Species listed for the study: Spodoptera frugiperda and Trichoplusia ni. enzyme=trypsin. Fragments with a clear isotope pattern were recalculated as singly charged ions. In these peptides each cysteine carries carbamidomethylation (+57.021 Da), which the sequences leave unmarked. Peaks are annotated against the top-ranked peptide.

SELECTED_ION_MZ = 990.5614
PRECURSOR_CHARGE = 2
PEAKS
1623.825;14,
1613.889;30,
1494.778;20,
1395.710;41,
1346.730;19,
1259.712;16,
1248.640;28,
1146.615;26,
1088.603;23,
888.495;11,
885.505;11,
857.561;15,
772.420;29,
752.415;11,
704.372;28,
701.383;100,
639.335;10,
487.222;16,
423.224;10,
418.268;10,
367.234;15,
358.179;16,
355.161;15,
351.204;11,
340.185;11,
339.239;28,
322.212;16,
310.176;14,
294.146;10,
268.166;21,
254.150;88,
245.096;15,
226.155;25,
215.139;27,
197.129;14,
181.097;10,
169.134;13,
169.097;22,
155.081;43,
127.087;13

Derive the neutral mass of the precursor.
A neutral mass of 1979.108 Da follows from (m/z − 1.00728) × 2.

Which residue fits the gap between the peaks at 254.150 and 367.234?
A gap of 113.084 fits leucine or isoleucine (L/I), residue mass 113.084.

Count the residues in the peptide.
It contains 21 residues.

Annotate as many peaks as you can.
{"y4": 418.268, "y7 +PGE": 701.383, "y8 +A": 772.420, "y9 +L": 885.505, "y12 +GGF": 1146.615, "y14 +SL": 1346.730, "y17 +PAV": 1613.889, "b2 +GP": 155.081, "b3 +V": 254.150, "b4 +L": 367.234, "a2": 127.087, "a3": 226.155, "a4": 339.239, "int(PA)": 169.097, "int(PV-CO)": 169.134, "int(PV)": 197.129, "int(PAV)": 268.166, "int(APGE)": 355.161}

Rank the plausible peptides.
GPVLPAVSLGGFLAPGEALSK
Confidence in the match: 99%

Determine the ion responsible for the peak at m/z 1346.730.
The m/z 1346.730 peak is y14, meaning the last 14 residues (SLGGFLAPGEALSK), charge 1+.

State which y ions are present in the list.
y4, y7, y8, y9, y12, y14 and y17.

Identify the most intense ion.
m/z 701.383 corresponds to y7, i.e. the last 7 residues (PGEALSK), charge 1+.